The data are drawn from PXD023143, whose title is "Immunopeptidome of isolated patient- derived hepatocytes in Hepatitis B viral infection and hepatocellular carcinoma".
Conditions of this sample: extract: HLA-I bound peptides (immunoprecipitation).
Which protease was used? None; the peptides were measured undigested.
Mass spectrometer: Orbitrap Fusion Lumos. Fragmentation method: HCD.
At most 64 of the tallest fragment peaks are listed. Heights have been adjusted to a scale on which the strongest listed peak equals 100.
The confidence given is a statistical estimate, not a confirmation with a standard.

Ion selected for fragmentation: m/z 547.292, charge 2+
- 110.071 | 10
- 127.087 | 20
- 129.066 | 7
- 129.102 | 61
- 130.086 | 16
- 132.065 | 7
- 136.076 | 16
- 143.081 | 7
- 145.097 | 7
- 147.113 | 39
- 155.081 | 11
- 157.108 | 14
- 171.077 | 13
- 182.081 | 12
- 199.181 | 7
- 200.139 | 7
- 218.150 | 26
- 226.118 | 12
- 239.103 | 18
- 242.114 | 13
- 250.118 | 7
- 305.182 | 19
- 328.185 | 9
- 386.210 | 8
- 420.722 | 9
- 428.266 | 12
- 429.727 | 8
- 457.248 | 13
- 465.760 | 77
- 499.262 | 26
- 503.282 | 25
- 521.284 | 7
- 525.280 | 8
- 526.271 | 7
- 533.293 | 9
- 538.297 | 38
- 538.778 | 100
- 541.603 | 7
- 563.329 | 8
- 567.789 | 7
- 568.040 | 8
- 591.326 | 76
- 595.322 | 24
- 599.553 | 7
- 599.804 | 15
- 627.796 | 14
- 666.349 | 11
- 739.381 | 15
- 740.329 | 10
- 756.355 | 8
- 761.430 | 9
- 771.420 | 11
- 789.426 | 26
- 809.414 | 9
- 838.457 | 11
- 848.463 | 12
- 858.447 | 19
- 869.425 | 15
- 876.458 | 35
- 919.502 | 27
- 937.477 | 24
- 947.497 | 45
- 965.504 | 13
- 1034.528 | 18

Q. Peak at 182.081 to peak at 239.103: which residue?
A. gap=57.022; residue=glycine (G); residue mass=57.021

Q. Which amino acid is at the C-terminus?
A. Y, that is, tyrosine.

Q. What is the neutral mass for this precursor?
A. The expression (m/z − 1.00728) × 2 evaluates to 1092.569 Da.

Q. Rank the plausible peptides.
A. RQVDRTVGY - 99%

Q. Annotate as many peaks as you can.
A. 136.076 (imm(Y)); 182.081 (y1); 239.103 (y2); 328.185 (b5^2+); 499.262 (b4); 538.778 (parent-NH3^2+); 595.322 (y5); 739.381 (b6-NH3); 809.414 (y7); 838.457 (b7-NH3); 937.477 (y8)